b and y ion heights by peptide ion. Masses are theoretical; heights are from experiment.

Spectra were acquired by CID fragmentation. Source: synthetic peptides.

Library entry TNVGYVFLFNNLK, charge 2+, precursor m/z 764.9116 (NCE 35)
[216.098,3] (b2);
[260.197,3] (y2);
[315.166,7] (b3);
[372.188,6] (b4);
[374.240,7] (y3);
[374.721,4] (y6++);
[448.255,1] (y7++);
[488.283,35] (y4);
[497.790,1] (y8++);
[535.251,19] (b5);
[579.321,2] (y9++);
[607.832,5] (y10++);
[634.320,33] (b6);
[635.351,64] (y5);
[657.366,16] (y11++);
[714.388,5] (y12++);
[748.435,56] (y6);
[781.388,8] (b7);
[894.472,18] (b8);
[895.504,100] (y7);
[994.572,57] (y8);
[1041.540,15] (b9);
[1155.583,4] (b10);
[1157.635,15] (y9);
[1214.657,50] (y10);
[1269.626,7] (b11);
[1313.725,13] (y11);
[1382.710,9] (b12)

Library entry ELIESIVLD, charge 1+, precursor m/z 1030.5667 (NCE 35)
[356.218,1] (b3);
[485.261,5] (b4);
[546.313,2] (y5);
[572.293,5] (b5);
[675.356,3] (y6);
[685.377,31] (b6);
[784.445,100] (b7);
[788.440,2] (y7);
[897.529,68] (b8);
[901.524,5] (y8)

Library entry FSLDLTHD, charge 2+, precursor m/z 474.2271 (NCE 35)
[235.108,34] (b2);
[243.121,1] (y4++);
[271.104,7] (y2);
[348.192,2] (b3);
[357.177,7] (y6++);
[372.151,17] (y3);
[400.693,13] (y7++);
[407.708,14] (b7++);
[463.219,16] (b4);
[485.235,15] (y4);
[576.303,6] (b5);
[600.262,42] (y5);
[677.350,2] (b6);
[713.346,100] (y6);
[800.378,23] (y7);
[814.409,1] (b7)

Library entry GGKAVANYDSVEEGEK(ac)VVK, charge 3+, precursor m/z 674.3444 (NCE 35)
[243.145,3] (b3);
[246.181,12] (y2);
[258.181,1] (y4++);
[299.669,1] (b7++);
[314.182,2] (b4);
[345.250,11] (y3);
[351.213,1] (y6++);
[381.201,24] (b8++);
[413.251,14] (b5);
[415.735,6] (y7++);
[438.714,3] (b9++);
[480.256,14] (y8++);
[482.230,6] (b10++);
[484.288,13] (b6);
[515.355,22] (y4);
[529.790,7] (y9++);
[531.764,12] (b11++);
[573.306,11] (y10++);
[596.286,24] (b12++);
[598.331,8] (b7);
[630.820,7] (y11++);
[644.398,15] (y5);
[660.807,46] (b13++);
[689.318,7] (b14++);
[701.419,75] (y6);
[712.351,7] (y12++);
[753.839,14] (b15++);
[761.394,6] (b8);
[769.373,3] (y13++);
[804.891,6] (y14++);
[830.462,65] (y7);
[838.892,20] (b16++);
[854.425,1] (y15++);
[876.421,11] (b9);
[888.426,34] (b17++);
[889.944,4] (y16++);
[937.960,100] (b18++);
[953.991,4] (y17++);
[959.504,69] (y8);
[963.453,10] (b10);
[982.502,3] (y18++);
[1058.573,5] (y9);
[1062.521,18] (b11);
[1145.605,5] (y10);
[1191.564,7] (b12);
[1260.632,1] (y11)

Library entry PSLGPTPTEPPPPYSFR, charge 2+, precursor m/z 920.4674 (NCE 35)
[409.219,1] (y3);
[480.751,3] (y8++);
[553.298,3] (b6);
[644.322,6] (y11++);
[669.336,3] (y5);
[743.372,3] (y13++);
[751.398,2] (b8);
[766.388,6] (y6);
[771.883,9] (y14++);
[828.425,10] (y15++);
[863.441,12] (y7);
[871.941,3] (y16++);
[880.441,25] (b9);
[960.494,100] (y8);
[977.494,2] (b10);
[1074.547,2] (b11);
[1089.536,8] (y9);
[1171.599,2] (b12);
[1190.584,3] (y10);
[1287.637,39] (y11);
[1388.684,1] (y12);
[1431.715,1] (b14);
[1485.737,6] (y13);
[1542.759,4] (y14)

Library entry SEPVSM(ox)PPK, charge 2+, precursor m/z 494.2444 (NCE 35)
[217.082,5] (b2);
[341.218,2] (y3);
[386.207,100] (y7++);
[488.254,3] (y4);
[575.286,3] (y5);
[647.271,1] (b6);
[771.407,14] (y7)